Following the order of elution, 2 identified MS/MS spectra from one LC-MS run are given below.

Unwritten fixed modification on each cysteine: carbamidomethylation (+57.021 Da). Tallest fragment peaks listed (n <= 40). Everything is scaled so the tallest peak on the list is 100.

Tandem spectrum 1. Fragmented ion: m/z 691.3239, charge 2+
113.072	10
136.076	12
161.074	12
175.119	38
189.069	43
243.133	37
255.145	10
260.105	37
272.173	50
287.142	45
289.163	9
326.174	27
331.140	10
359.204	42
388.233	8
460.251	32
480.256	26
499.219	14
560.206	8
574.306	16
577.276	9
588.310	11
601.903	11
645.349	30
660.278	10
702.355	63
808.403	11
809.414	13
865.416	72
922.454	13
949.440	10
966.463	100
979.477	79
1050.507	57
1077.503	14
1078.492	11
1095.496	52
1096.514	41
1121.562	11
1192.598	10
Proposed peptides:
  (ac)-MIETYNQTSPR - almost certain
Chemical formula: C58H92N16O21S
Theoretical neutral mass: 1380.6344 Da
Error: -0.8 ppm
Matched intensity: 49%
Neutral mass: 1380.633 Da
Peaks accounted for:
- y8, 966.46
- y7, 865.42
- y6, 702.36
- y2, 272.17
- b2, 287.14
- y3, 359.20
- y1, 175.12
- internal IE, 243.13
- y4, 460.25
- y9-H2O, 1077.50
- b4-H2O, 499.22
- immonium Y, 136.08
- y5, 588.31
- y8-NH3, 949.44
- y2-NH3, 255.15

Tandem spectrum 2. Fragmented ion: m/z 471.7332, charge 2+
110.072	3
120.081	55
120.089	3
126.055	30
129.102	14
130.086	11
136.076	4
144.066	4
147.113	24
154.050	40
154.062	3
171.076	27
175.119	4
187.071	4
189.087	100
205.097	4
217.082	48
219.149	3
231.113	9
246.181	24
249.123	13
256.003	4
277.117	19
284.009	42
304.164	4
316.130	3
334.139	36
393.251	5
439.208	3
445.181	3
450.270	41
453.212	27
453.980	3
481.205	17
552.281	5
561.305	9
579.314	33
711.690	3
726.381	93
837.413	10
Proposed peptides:
  SQ(deam)FEGFVK - almost certain
Chemical formula: C44H63N9O14
Theoretical neutral mass: 941.4494 Da
Error: +2.5 ppm
Matched intensity: 72%
Neutral mass: 941.452 Da
Peaks accounted for:
- a2, 189.09
- y6, 726.38
- immonium F, 120.08
- b2, 217.08
- y4, 450.27
- internal FEG, 334.14
- y5, 579.31
- y2, 246.18
- y1, 147.11
- internal Q(deam)F, 277.12
- internal FEGF, 481.21
- y1-H2O, 129.10
- internal Q(deam)F-CO, 249.12
- y1-NH3, 130.09
- y7-H2O, 837.41
- y5-H2O, 561.31
- y3, 393.25
- internal GF, 205.10
- internal GFV, 304.16
- internal EG, 187.07
- internal FEG-H2O, 316.13

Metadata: The sample originates from Homo sapiens. The proteins underwent trypsin digestion. Fragmentation = HCD.